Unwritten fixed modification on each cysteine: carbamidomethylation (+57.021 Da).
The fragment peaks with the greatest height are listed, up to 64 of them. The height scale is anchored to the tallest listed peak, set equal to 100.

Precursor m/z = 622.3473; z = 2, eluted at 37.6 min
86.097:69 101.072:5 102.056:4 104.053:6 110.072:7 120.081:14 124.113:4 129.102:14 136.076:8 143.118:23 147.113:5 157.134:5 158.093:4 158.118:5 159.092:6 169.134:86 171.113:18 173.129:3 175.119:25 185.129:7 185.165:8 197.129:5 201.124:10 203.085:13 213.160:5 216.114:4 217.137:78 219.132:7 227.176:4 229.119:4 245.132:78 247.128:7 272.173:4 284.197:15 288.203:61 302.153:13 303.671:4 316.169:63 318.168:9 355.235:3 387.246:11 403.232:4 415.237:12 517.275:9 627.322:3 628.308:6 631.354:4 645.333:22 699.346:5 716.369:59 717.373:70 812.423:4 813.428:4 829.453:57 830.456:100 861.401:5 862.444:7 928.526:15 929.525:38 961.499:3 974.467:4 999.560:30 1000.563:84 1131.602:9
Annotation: 175.119: y1+, 288.203: y2+, 403.232: y3+, 517.275: y4+, 645.333: y5+, 716.369: y6+, 829.453: y7+, 928.526: y8+, 999.560: y9+, 245.132: b2+, 316.169: b3+, 415.237: b4+, 158.093: y1-NH3+, 627.322: y5-H2O+, 628.308: y5-NH3+, 699.346: y6-NH3+, 812.423: y7-NH3+, 217.137: a2+, 387.246: a4+, 143.118: internal AV-CO, 157.134: internal LA-CO, 171.113: internal AV, 185.129: internal LA, 185.165: internal VL-CO, 201.124: internal DL-CO, 203.085: internal MA, 213.160: internal VL, 229.119: internal DL, 284.197: internal AVL, 302.153: internal MAV, 355.235: internal AVLA, 86.097: imm. L/I, 101.072: imm. Q, 104.053: imm. M
Candidate: LMAVLAQNDLR
Confidence: high
Modifications: none
Molecular formula: C53H94N16O16S
Monoisotopic mass: 1242.6754 Da
Precursor mass error: +3.7 ppm
Cleavages seen: 9 of 10
Precursor neutral mass: 1242.680 Da

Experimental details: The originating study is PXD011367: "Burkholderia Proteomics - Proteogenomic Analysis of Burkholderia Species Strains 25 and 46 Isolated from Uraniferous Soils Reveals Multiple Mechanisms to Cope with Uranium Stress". Sample species: Burkholderia sp. H5.7(2011). The digest was prepared with trypsin. Which instrument? Q Exactive.